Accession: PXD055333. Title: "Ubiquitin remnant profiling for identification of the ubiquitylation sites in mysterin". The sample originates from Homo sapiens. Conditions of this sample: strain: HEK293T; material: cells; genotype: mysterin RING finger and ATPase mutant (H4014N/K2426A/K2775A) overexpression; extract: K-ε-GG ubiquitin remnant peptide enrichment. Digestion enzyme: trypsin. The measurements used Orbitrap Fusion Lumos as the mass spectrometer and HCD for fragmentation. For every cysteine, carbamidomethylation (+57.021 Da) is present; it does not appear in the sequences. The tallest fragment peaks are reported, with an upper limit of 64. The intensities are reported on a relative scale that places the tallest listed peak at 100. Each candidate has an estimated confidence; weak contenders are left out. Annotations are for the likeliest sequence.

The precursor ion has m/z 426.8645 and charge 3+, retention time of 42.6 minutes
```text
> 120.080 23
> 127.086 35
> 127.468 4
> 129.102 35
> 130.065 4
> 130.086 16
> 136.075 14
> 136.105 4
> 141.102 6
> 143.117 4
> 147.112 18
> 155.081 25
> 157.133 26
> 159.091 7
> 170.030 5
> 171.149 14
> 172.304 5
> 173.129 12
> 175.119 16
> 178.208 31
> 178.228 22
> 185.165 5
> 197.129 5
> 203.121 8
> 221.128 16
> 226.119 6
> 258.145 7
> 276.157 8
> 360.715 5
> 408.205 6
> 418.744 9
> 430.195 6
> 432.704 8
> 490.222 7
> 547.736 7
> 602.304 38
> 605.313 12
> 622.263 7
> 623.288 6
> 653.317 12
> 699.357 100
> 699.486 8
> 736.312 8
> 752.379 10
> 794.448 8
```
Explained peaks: 147.11 y1 +K; 276.16 y2 +E; 622.26 y4 +CW; 736.31 y5 +N; 432.70 y6++ +K; 490.22 y7++ +D; 547.74 y8++ +D; 129.10 y1-H2O; 130.09 y1-NH3; 258.15 y2-H2O; 157.13 a2; 159.09 imm(W)
Assignment: ALDDKNCWEK (99%)
Chemical formula: C54H83N15O19S; Monoisotopic mass: 1277.5710 Da; Intensity explained: 24%; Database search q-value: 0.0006; From protein: Coatomer subunit alpha (COPA, P53621); Organism: Homo sapiens; Precursor neutral mass: 1277.572 Da; Order not shown by the fragments: A1-L2, C7-W8